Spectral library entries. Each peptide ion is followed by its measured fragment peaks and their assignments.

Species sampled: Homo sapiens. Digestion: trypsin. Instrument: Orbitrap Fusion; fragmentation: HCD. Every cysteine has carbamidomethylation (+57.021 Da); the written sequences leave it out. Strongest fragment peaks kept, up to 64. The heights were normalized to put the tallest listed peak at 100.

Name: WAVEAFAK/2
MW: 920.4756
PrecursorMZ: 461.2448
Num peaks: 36
120.0807 11 immonium F
129.1019 10 y1-H2O
130.0647 31
130.0862 11 y1-NH3
132.0805 27
141.8351 6
141.8866 5
143.1178 6 int(AV-CO)
147.1125 9 y1
158.0959 20
159.0915 100 immonium W
170.0603 89
171.1127 5 int(AV)
185.1068 5
187.0861 7
213.1018 11
218.1492 29 y2
219.1128 6 int(AF)
229.1180 8 int(VE)
230.1283 25 a2
241.0971 24
258.1232 20 b2
300.1569 33 int(AVE)
302.1456 6
348.1560 10 int(EAF)
365.2186 32 y3
371.1913 19 int(AVEA)
436.2559 40 y4
469.2045 16
490.2606 7
518.2568 8
540.2443 7
547.2891 7 y5-H2O
565.2969 29 y5
664.3615 44 y6
735.4017 57 y7
Assignment confidence: 0.99